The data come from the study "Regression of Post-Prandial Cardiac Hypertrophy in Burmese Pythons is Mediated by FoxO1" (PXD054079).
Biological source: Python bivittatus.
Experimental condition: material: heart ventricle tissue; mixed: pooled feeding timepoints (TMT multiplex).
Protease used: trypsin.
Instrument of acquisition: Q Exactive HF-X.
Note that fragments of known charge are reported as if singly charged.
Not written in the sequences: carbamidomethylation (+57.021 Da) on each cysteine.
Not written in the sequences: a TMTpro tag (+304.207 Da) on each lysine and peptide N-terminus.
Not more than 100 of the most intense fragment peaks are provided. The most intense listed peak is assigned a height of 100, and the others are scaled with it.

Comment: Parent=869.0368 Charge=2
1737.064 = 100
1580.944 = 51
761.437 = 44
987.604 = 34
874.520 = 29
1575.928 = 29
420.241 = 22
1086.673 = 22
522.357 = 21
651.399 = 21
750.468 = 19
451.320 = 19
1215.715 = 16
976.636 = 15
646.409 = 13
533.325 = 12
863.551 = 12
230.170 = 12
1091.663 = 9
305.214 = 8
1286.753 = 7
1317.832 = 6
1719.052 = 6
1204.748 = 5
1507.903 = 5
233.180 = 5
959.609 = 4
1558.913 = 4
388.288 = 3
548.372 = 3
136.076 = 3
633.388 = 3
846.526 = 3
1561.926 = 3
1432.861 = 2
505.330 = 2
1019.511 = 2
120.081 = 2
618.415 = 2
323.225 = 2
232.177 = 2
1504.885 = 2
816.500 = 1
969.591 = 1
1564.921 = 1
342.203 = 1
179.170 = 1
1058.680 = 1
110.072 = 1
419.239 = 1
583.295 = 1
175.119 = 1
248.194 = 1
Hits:
1) DLLDLLVEAK (confidence 0.99)
Modified residues: only the fixed ones | Formula: C67[13C]14H139N13[15N]4O23 | Calculated monoisotopic mass: 1736.0581 Da | Error: +0.6 ppm | Backbone bonds with an ion: 9 of 9 | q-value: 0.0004 | Source protein: RNA helicase (DDX3X, A0A9F2NQL7) | Position in protein: 622-631 | Species: Python bivittatus | Neutral mass: 1736.059 Da | Order not shown by the fragments: none
Fragment matches: 305.214 (whole tag); 342.203 (LLD internal); 420.241 (b1); 451.320 (y1); 505.330 (a2); 522.357 (y2); 533.325 (b2); 618.415 (a3); 633.388 (y3-H2O); 646.409 (b3); 651.399 (y3); 750.468 (y4); 761.437 (b4); 846.526 (y5-NH3); 863.551 (y5); 874.520 (b5); 959.609 (y6-NH3); 969.591 (b6-H2O); 976.636 (y6); 987.604 (b6); 1058.680 (a7); 1086.673 (b7); 1091.663 (y7); 1204.748 (y8); 1215.715 (b8); 1286.753 (b9); 1317.832 (y9); 1737.064 (prec)